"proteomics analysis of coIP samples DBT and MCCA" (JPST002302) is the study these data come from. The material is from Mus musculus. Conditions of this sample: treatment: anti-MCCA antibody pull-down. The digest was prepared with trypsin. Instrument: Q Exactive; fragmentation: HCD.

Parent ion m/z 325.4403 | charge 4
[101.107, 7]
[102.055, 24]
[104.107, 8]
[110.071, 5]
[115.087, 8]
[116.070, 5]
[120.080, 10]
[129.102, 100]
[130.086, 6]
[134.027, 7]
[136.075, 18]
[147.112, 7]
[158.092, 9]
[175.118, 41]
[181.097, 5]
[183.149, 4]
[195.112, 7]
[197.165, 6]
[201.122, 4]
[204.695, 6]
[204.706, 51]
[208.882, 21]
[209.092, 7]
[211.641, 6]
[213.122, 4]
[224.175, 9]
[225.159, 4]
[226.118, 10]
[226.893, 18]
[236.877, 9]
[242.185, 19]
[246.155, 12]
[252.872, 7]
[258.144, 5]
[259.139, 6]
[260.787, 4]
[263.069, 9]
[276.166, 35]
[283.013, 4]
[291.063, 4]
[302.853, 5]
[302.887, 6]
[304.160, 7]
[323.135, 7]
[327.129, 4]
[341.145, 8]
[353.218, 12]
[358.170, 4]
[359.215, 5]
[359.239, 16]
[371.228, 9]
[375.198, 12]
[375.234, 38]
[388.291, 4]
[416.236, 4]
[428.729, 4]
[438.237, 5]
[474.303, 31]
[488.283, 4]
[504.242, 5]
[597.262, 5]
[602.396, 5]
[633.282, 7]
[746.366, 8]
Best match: KLEPNDKVVTR (99%)
Modifications: none
Formula: C56H99N17O18
Precursor error: -2.5 ppm
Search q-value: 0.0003
From protein: Titin (Ttn, A2ASS6)
Residues whose order the peaks leave open: K1-L2
Annotated peaks:
| m/z | ion |
|---|---|
| 175.12 | y1 +R |
| 276.17 | y2 +T |
| 375.23 | y3 +V |
| 474.30 | y4 +V |
| 602.40 | y5 +K |
| 359.22 | y6 2+ +D |
| 416.24 | y7 2+ +N |
| 242.19 | b2 +KL |
| 371.23 | b3 +E |
| 158.09 | y1-NH3 |
| 259.14 | y2-NH3 |
| 224.18 | b2-H2O |
| 225.16 | b2-NH3 |
| 353.22 | b3-H2O |
| 101.11 | a1 |
| 323.14 | internal EPN-H2O |
| 327.13 | internal PND |
| 341.15 | internal EPN |
| 358.17 | internal NDK |
| 102.06 | imm E |